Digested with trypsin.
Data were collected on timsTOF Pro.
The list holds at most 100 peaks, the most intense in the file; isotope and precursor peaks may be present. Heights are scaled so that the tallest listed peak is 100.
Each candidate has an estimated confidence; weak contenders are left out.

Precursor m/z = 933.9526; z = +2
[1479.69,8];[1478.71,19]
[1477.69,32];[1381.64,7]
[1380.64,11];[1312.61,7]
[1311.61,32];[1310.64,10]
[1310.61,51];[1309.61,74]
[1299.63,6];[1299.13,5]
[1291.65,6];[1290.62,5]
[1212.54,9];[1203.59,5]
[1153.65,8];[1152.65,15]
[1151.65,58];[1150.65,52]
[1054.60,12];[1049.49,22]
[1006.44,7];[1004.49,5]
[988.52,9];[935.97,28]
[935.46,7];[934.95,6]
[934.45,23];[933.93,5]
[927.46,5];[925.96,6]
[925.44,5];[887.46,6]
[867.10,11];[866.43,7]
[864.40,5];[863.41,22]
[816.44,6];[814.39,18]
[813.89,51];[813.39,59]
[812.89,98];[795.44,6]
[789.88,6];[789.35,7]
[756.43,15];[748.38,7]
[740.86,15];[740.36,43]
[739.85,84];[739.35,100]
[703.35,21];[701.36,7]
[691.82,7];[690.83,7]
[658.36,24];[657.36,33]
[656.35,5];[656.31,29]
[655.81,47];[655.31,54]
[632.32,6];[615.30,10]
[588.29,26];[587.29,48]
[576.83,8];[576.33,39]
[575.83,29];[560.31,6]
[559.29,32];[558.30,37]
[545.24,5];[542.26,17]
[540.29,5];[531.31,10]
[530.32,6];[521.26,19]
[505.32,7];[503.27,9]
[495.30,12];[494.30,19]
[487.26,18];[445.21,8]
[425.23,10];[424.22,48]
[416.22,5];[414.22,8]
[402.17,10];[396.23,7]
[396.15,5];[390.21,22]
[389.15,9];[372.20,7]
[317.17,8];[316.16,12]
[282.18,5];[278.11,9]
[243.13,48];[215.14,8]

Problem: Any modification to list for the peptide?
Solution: No modifications to list.

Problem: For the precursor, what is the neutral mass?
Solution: The m/z less the proton mass (1.00728), all multiplied by 2, is 1865.891 Da.

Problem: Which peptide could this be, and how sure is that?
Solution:
* LEFPAPYWDNITDSAK | 0.99

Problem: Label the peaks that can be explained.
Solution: 521.26 (y5), 748.38 (y7), 863.41 (y8), 1049.49 (y9), 1212.54 (y10), 1309.61 (y11), 655.31 (y11^2+), 1380.64 (y12), 690.83 (y12^2+), 1477.69 (y13), 739.35 (y13^2+), 812.89 (y14^2+), 243.13 (b2), 390.21 (b3), 487.26 (b4), 558.30 (b5), 1004.49 (b8), 372.20 (b3-H2O), 540.29 (b5-H2O), 215.14 (a2), 925.44 (p-NH3^2+), 316.16 (int FPA), 445.21 (int EFPA), 615.30 (int PAPYW), 655.81 (y11^2+ iso1), 656.31 (y11^2+ iso2), 739.85 (y13^2+ iso1), 740.36 (y13^2+ iso2), 740.86 (y13^2+ iso3), 813.39 (y14^2+ iso1), 813.89 (y14^2+ iso2), 814.39 (y14^2+ iso3), 1310.61 (y11 iso1), 1311.61 (y11 iso2), 1312.61 (y11 iso3), 1381.64 (y12 iso1), 1478.71 (y13 iso1)

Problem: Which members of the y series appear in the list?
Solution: y5, y7, y8, y9, y10, y11, y12, y13 and y14.